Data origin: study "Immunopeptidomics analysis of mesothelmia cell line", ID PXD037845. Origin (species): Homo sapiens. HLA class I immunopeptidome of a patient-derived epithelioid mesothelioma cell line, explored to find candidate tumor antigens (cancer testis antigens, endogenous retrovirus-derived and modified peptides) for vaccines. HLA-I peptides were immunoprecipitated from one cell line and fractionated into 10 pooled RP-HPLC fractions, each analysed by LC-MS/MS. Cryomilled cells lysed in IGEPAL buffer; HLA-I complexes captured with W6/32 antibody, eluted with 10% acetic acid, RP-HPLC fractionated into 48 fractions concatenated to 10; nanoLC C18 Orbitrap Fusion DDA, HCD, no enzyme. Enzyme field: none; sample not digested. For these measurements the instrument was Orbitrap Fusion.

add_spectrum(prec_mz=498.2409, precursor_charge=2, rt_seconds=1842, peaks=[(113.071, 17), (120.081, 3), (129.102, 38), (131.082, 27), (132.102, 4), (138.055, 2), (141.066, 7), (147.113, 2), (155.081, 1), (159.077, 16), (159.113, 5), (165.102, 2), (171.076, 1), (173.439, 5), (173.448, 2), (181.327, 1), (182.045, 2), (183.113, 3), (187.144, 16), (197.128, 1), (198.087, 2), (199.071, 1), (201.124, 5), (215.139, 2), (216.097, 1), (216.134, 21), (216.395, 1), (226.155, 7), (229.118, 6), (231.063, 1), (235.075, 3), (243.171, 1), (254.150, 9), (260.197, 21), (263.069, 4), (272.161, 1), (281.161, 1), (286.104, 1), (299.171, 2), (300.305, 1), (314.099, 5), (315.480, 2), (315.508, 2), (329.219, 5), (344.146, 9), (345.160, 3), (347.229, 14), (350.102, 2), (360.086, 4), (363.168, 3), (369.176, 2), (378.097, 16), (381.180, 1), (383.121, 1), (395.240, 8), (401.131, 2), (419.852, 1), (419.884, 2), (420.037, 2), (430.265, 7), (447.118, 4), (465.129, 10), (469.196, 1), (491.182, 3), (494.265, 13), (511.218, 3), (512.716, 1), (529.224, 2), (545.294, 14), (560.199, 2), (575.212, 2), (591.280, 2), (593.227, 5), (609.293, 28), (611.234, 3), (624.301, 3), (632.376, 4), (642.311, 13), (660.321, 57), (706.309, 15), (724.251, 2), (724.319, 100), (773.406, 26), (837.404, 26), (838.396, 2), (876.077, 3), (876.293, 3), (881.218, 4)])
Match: GTIDDM(+15.99)SKL (confident)
Elemental formula: C40H70N10O17S
Calculated mass: 994.4641 Da
Mass error: +3.1 ppm
Bonds covered: 7 of 8
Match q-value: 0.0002
Protein: Protein prune homolog 2 (PRUNE2, Q8WUY3)
Protein positions: 2314-2322
Taxon: Homo sapiens
Precursor neutral mass: 994.467 Da
Residues whose order the peaks leave open: G1-T2
Annotated peaks:
y6	724.319
y6-CH4SO	660.321
y5	609.293
a2	131.082
y7-CH4SO	773.406
y7	837.404
y2	260.197
int(SK)	216.134
b2	159.077
int(DDM(+15.99))	378.097
int(TI-CO)	187.144
y6-H2O	706.309
y3	347.229
y5-CH4SO	545.294
y4	494.265
int(DDM(+15.99)S)	465.129
int(IDD)	344.146
b3-H2O	254.150
y4-CH4SO	430.265
b2-H2O	141.066
int(ID)	229.118
y3-H2O	329.219
int(ID-CO)	201.124
int(DM(+15.99))	263.069
y1	132.102
int(IDDM(+15.99))	491.182
int(M(+15.99)SK-H2O)	345.160
int(M(+15.99)S)	235.075
int(M(+15.99)SK)	363.168
int(DM(+15.99)S)	350.102
int(TI)	215.139
y5-H2O	591.280
b4-H2O	369.176
int(DD)	231.063
y2-NH3	243.171
b3	272.161
int(TI-H2O)	197.128